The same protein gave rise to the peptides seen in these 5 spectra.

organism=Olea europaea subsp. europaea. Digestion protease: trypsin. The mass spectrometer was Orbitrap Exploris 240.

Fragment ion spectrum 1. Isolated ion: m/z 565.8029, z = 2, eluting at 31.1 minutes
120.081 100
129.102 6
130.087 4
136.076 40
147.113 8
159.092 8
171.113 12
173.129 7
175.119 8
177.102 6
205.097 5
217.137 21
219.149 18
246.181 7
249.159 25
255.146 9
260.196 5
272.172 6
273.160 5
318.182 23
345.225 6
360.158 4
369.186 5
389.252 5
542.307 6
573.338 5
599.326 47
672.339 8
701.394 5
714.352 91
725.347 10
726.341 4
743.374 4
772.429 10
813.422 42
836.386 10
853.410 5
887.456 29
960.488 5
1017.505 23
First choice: LGFVDGGVNPR, probability 99%
Interpreted peaks: 120.081 (Imm-F), 714.352 (y7), 599.326 (y6), 813.422 (y8), 1017.505 (y10), 318.182 (b3), 171.113 (b2), 255.146 (y2-NH3), 175.119 (y1), 177.102 (internal GF-CO), 272.172 (y2), 542.307 (y5), 205.097 (internal GF), 960.488 (y9), 369.186 (y3-NH3)

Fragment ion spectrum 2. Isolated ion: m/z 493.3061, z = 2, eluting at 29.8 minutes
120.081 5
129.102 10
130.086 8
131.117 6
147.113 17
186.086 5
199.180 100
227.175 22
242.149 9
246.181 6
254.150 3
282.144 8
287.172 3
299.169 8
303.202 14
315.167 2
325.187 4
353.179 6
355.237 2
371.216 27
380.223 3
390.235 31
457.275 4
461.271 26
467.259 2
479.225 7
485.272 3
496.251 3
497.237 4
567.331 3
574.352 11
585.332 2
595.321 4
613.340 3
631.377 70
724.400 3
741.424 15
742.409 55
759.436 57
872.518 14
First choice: LLQGLASGVK, probability 99%
Interpreted peaks: 199.180 (a2), 631.377 (y7), 759.436 (y8), 742.409 (y8-NH3), 390.235 (y4), 371.216 (y8-H2O++), 461.271 (y5), 227.175 (b2), 147.113 (y1), 741.424 (y8-H2O), 872.518 (y9), 303.202 (y3), 574.352 (y6), 129.102 (y1-H2O), 242.149 (internal LQ), 299.169 (internal LQG), 130.086 (y1-NH3), 246.181 (y2), 186.086 (internal QG), 380.223 (y8++), 315.167 (internal ASGV), 355.237 (b3)

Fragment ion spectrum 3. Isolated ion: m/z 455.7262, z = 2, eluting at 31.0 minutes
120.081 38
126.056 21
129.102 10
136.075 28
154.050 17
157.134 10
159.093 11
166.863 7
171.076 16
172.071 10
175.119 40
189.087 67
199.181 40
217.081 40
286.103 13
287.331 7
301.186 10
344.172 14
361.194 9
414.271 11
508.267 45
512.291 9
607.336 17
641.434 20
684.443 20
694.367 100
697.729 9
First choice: SESVFWR, probability 99%
Interpreted peaks: 694.367 (y5), 189.087 (a2), 508.267 (y3), 217.081 (b2), 175.119 (y1), 120.081 (Imm-F), 607.336 (y4), 344.172 (y2-NH3), 286.103 (b3-H2O), 159.093 (Imm-W), 361.194 (y2)

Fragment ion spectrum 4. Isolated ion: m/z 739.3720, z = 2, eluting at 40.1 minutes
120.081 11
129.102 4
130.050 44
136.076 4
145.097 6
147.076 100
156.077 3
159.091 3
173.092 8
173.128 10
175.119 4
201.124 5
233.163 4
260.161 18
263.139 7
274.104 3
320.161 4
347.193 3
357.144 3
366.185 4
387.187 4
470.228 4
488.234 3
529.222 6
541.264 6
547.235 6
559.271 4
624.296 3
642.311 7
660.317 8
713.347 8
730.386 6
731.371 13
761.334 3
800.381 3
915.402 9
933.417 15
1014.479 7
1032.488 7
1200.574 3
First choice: TATSGELASDVVSIQ, probability 99%
Interpreted peaks: 147.076 (y1), 130.050 (y1-NH3), 260.161 (y2), 933.417 (b10), 173.128 (internal SI-CO), 915.402 (b10-H2O), 173.092 (b2), 660.317 (b7), 713.347 (b8-H2O), 642.311 (b7-H2O), 1014.479 (b11-H2O), 1032.488 (b11), 529.222 (b6-H2O), 145.097 (a2), 547.235 (b6), 201.124 (internal SI), 387.187 (internal SGEL), 274.104 (internal SGE), 347.193 (y3), 1200.574 (b13-H2O), 800.381 (b9-H2O)

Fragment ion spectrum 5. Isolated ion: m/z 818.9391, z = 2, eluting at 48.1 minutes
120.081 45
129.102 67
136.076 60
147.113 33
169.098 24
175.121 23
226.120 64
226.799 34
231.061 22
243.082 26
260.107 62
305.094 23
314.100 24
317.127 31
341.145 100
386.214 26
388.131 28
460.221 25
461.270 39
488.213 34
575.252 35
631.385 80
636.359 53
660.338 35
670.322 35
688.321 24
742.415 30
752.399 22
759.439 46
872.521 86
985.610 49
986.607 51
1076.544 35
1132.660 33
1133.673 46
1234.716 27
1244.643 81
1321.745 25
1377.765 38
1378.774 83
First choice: VC[Carbamidomethyl]GSTFLLQGLASGVK, probability 99%
Interpreted peaks: 872.521 (y9), 631.385 (y7), 129.102 (y1-H2O), 260.107 (b2), 986.607 (y10 13C), 985.610 (y10), 759.439 (y8), 120.081 (Imm-F), 461.270 (y5), 1377.765 (y14), 1132.660 (y11), 147.113 (y1), 317.127 (b3), 742.415 (y8-NH3), 305.094 (internal C[Carbamidomethyl]GS)

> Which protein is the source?
Basic 7S globulin-like (OLEA9_A000462, A0A8S0VLB5).

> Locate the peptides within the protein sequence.
TATSGELASDVVSIQ (128-142), VCGSTFLLQGLASGVK (161-176), LLQGLASGVK (167-176), SESVFWR (357-363), LGFVDGGVNPR (380-390).

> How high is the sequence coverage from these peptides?
Residues covered: 49; residues in the protein: 436; coverage: 11%.